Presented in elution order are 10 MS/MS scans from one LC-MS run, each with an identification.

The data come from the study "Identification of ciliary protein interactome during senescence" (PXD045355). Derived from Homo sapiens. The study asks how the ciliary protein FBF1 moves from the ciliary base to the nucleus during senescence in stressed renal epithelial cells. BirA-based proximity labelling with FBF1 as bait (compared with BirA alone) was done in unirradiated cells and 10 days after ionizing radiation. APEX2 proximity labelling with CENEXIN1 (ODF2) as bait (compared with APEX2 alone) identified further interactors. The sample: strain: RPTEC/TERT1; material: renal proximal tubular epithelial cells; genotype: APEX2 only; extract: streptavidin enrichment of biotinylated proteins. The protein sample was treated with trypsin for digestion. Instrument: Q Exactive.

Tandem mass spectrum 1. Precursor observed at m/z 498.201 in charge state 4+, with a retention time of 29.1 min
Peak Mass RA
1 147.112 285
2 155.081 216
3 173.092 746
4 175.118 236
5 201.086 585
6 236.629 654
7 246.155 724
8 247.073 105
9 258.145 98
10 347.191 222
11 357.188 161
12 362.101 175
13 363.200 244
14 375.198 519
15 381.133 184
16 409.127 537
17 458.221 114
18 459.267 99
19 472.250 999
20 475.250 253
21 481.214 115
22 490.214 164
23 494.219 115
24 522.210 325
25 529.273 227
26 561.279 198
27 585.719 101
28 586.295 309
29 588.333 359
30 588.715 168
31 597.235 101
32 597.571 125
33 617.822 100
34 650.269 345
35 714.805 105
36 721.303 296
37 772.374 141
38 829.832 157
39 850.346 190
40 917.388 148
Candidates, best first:
1. AEMDDMKDHGGGC(+57.02)GGPEAR 99%
Fragment ions: int(GP) 155.081; a2 173.092; y1 175.118; b2 201.086; y4(2+) 236.629; y2 246.155; int(MD) 247.073; y3-H2O 357.188; int(MDD) 362.101; y3 375.198; y4 472.250; y5 529.273; y6 586.295; y17(3+) 597.235; y17(3+) isotope 597.571; y14(2+) 714.805; y16(2+) 829.832; y10 917.388

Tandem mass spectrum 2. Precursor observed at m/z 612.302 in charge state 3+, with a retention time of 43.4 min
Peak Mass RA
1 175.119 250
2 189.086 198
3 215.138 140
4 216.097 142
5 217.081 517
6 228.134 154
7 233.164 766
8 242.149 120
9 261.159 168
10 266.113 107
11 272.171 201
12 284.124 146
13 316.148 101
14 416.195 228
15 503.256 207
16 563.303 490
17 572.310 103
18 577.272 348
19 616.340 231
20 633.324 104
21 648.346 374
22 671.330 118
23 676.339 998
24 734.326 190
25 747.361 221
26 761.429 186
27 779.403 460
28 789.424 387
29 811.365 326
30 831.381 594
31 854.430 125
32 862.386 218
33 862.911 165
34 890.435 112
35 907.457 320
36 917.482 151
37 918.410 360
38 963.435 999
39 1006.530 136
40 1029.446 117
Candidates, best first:
1. RFSEGVLQSPSQDQEK 90%
Fragment ions: y7(2+) 416.195; b5 577.272; a6 648.346; b6 676.339; y6 734.326; a7 761.429; b7 789.424; y7 831.381; b8 917.482; y8 918.410; y9-NH3 1029.446

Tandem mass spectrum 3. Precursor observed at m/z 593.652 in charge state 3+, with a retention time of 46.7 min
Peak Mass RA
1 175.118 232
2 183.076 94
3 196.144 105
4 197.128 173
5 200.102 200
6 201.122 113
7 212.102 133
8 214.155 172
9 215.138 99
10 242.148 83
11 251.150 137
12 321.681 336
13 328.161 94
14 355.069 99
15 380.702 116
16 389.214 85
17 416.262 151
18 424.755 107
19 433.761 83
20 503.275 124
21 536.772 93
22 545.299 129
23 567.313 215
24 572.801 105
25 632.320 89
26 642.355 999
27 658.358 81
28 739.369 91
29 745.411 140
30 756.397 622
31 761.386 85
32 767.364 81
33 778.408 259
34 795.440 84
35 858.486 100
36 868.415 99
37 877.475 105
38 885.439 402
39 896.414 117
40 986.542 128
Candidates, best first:
1. QLVKDPNVENPEQIR 99%
Fragment ions: y1 175.118; int(PN) 212.102; a2 214.155; b2 242.148; y5(2+) 321.681; b7-H2O(2+) 389.214; y3 416.262; b9-H2O(2+) 503.275; y4 545.299; b5-NH3 567.313; y5 642.355; y6-NH3 739.369; y6 756.397; b7-NH3 778.408; b7 795.440; y7-NH3 868.415; b8-NH3 877.475; y7 885.439

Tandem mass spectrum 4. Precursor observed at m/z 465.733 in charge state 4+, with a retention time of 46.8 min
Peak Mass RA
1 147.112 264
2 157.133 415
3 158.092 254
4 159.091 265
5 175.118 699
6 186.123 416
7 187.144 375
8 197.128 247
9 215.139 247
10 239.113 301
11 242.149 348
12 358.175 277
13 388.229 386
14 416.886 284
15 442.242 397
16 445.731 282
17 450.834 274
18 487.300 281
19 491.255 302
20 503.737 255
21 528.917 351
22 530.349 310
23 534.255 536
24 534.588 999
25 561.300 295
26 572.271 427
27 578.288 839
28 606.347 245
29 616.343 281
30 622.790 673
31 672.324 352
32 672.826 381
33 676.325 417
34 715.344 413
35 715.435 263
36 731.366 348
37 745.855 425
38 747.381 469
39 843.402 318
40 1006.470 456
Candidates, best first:
1. GAIQFVTHYQHSSTQR 99%
Fragment ions: y1-NH3 158.092; y1 175.118; int(TH) 239.113; b3 242.149; y6(2+) 358.175; y4 491.255; y8(2+) 503.737; y9(2+) 572.271; y5 578.288; b6 616.343; y10(2+) 622.790; y11(2+) 672.324; y11(2+) isotope 672.826; b12-H2O(2+) 676.325; y6 715.344; y12(2+) 745.855; y7 843.402; y8 1006.470

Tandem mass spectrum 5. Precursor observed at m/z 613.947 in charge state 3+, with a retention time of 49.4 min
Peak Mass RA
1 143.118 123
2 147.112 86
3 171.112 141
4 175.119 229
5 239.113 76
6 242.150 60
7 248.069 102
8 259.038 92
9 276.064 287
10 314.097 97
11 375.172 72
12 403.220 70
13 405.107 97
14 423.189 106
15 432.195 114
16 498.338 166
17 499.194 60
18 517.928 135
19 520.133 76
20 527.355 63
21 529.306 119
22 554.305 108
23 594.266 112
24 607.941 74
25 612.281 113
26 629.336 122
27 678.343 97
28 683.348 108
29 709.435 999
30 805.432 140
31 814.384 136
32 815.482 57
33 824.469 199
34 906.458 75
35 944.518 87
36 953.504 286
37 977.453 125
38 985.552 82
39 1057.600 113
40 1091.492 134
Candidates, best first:
1. HTEMIHNYMEHLER 99%
Fragment ions: y1 175.119; b2 239.113; b6(2+) 375.172; b7-H2O(2+) 423.189; b7(2+) 432.195; b4 499.194; y4 554.305; b5-H2O 594.266; parent-H2O(3+) 607.941; b5 612.281; y5 683.348; y6 814.384; y7 977.453; y8 1091.492
Likely co-fragmented peptide: DC(+57.02)EDPNPLIR (2+, m/z 614.78): b2 276.064; b3 405.107; y4 498.338; b4 520.133; y6 709.435; y8 953.504

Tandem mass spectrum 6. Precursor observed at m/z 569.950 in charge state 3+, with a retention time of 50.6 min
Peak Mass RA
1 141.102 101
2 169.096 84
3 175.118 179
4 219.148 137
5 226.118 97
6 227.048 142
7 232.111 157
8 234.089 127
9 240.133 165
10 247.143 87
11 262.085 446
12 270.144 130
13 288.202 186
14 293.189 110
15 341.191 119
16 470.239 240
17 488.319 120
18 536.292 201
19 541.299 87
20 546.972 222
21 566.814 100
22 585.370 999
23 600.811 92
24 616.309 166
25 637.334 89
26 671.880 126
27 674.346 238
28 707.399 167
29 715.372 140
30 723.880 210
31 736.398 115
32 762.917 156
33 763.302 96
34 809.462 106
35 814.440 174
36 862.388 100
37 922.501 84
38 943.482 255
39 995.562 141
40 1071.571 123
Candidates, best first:
1. TC(+57.02)VFEKENDPTVLR 99%
Fragment ions: y1 175.118; int(VF-CO) 219.148; a2 234.089; int(VF) 247.143; b2 262.085; y2 288.202; y5(2+) 293.189; y4 488.319; y9(2+) 536.292; y5 585.370; y10(2+) 600.811; y11(2+) 674.346; y12-NH3(2+) 715.372; y12(2+) 723.880; y7 814.440; y8 943.482; y9 1071.571

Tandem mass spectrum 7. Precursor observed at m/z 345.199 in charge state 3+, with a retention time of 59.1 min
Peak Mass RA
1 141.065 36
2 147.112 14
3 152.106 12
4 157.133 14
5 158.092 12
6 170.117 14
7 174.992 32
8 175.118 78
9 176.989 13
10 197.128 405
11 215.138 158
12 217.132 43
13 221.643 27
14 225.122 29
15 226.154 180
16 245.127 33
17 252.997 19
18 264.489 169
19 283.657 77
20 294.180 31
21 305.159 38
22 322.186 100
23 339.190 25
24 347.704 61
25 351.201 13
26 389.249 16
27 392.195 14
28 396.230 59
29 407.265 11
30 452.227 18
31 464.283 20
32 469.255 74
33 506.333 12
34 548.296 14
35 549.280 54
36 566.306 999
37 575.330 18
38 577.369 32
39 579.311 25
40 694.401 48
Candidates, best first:
1. ELPKPFFR 99%
Fragment ions: y1-NH3 158.092; y1 175.118; a2 215.138; int(PF-CO) 217.132; b2-H2O 225.122; int(PK) 226.154; int(PF) 245.127; y6(3+) 264.489; y4(2+) 283.657; y2-NH3 305.159; y2 322.186; y5(2+) 347.704; int(PFF) 392.195; y6(2+) 396.230; y3-NH3 452.227; y3 469.255; y4-H2O 548.296; y4-NH3 549.280; y4 566.306; y5 694.401

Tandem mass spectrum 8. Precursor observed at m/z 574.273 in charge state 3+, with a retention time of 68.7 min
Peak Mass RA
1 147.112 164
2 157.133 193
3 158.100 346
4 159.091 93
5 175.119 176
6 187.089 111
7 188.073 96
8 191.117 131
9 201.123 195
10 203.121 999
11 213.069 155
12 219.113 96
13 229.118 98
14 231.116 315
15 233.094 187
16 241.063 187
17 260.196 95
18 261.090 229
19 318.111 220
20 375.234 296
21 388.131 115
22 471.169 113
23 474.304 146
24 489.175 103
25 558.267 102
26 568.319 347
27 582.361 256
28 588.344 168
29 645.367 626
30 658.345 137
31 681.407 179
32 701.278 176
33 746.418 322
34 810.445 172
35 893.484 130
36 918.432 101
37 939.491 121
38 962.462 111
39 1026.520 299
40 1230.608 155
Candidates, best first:
1. MVMEGFSEEIGNHLK 99%
Fragment ions: y1 147.112; a2 203.121; b2 231.116; y2 260.196; int(MEG) 318.111; y5 568.319; y6 681.407; y7 810.445; y8 939.491; y9 1026.520; y11 1230.608

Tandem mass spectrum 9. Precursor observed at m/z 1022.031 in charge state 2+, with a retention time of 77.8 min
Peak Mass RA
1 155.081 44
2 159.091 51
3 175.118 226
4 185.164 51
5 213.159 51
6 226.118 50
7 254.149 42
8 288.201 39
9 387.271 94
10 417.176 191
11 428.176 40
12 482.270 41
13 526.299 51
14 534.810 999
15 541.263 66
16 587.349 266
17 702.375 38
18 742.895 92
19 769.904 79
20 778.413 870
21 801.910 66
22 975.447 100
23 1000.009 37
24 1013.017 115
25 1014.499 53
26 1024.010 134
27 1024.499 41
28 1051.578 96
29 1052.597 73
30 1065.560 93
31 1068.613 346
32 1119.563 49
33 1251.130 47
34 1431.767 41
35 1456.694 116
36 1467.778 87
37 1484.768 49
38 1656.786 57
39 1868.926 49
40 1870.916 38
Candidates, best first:
1. GTITDAPGFDPLRDAEVLR 90%
Fragment ions: int(PG) 155.081; y1 175.118; int(VL-CO) 185.164; int(VL) 213.159; int(APG) 226.118; b3-H2O 254.149; y2 288.201; y3 387.271; int(PGFD) 417.176; int(DPLR) 482.270; y9-NH3(2+) 526.299; y9(2+) 534.810; b6-H2O 541.263; y5 587.349; y6 702.375; y13(2+) 742.895; y14-NH3(2+) 769.904; y14(2+) 778.413; b10 975.447; parent-H2O(2+) 1013.017; y9-NH3 1051.578; y9 1068.613; b14 1456.694; y13 1484.768; b16 1656.786; b18 1868.926

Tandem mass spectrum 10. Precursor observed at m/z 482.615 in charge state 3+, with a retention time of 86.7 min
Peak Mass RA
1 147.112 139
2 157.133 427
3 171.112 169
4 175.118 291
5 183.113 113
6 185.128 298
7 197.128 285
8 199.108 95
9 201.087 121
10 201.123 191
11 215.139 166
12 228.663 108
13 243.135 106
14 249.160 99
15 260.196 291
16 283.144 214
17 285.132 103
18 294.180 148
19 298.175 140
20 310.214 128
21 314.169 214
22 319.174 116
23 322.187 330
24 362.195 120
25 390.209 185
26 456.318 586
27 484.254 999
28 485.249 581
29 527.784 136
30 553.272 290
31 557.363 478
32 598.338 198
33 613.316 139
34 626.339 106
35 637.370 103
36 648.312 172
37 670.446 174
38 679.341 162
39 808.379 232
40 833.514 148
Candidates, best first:
1. ALEVAEYLTPVLK 99%
Fragment ions: y1 147.112; a2 157.133; b2 185.128; y4(2+) 228.663; y2 260.196; int(TPV) 298.175; int(PVL) 310.214; b3 314.169; y4 456.318; y5 557.363; b6 613.316; y6 670.446; y7 833.514